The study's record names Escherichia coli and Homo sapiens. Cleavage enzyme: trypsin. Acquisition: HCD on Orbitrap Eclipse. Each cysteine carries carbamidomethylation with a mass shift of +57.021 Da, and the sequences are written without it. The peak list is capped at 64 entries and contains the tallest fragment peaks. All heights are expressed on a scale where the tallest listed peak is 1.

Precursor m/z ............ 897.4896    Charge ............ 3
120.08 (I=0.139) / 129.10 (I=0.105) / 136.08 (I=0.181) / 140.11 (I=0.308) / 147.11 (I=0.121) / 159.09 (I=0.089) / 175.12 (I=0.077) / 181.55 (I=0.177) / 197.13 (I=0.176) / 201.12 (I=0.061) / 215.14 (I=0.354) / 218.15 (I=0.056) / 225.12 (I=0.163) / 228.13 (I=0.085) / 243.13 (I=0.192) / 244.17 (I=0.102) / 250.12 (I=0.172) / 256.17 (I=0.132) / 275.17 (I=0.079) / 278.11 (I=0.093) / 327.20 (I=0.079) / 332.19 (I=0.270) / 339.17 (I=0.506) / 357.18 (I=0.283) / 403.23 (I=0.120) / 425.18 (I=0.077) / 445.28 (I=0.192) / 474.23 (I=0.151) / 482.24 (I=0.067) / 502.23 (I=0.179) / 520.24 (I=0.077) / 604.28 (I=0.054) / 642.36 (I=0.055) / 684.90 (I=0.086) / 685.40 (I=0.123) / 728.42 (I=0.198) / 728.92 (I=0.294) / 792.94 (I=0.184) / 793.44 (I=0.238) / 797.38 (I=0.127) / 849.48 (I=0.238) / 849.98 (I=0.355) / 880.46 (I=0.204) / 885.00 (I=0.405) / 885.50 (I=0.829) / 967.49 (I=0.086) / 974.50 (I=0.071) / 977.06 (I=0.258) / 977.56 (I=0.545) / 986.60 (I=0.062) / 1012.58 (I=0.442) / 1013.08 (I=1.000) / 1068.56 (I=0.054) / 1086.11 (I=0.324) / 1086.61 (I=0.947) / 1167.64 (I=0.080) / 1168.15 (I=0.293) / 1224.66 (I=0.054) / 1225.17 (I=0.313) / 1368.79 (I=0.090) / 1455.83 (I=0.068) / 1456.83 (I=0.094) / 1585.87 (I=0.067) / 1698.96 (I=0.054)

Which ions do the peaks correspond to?
120.08 [imm(F)], 129.10 [y(1)-H2O], 136.08 [imm(Y)], 147.11 [y(1)], 201.12 [y(2)-NH3], 215.14 [a(2)], 218.15 [y(2)], 225.12 [b(2)-H2O], 228.13 [int LN], 243.13 [b(2)], 250.12 [int NY-CO], 256.17 [int AK(prop)], 275.17 [y(3)], 278.11 [int NY], 327.20 [int AK(prop)A], 332.19 [y(4)], 339.17 [b(3)-H2O], 357.18 [b(3)], 403.23 [int FAK(prop)], 425.18 [int NYF], 445.28 [y(5)], 502.23 [b(4)-H2O], 520.24 [b(4)], 684.90 [y(13)(2+)], 685.40 [y(13)(2+) iso1], 728.42 [y(14)(2+)], 728.92 [y(14)(2+) iso1], 792.94 [y(15)(2+)], 793.44 [y(15)(2+) iso1], 849.48 [y(16)(2+)], 849.98 [y(16)(2+) iso1], 885.00 [y(17)(2+)], 885.50 [y(17)(2+) iso1], 977.06 [y(18)(2+)], 977.56 [y(18)(2+) iso1], 986.60 [y(10)], 1012.58 [y(19)(2+)], 1013.08 [y(19)(2+) iso1], 1086.11 [y(20)(2+)], 1167.64 [y(21)(2+)], 1224.66 [y(22)(2+)], 1368.79 [y(13)], 1455.83 [y(14)], 1456.83 [y(14) iso1]

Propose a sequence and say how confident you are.
  ELNYFAK(prop)ALESPERPFLAILGGAK (high)

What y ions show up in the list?
y1, y2, y3, y4, y5, y10, y13, y14, y15, y16, y17, y18, y19, y20, y21 and y22.

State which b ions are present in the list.
b2, b3 and b4.

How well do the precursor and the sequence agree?
Calculation gives m/z 897.4899, hence an error of -0.4 ppm.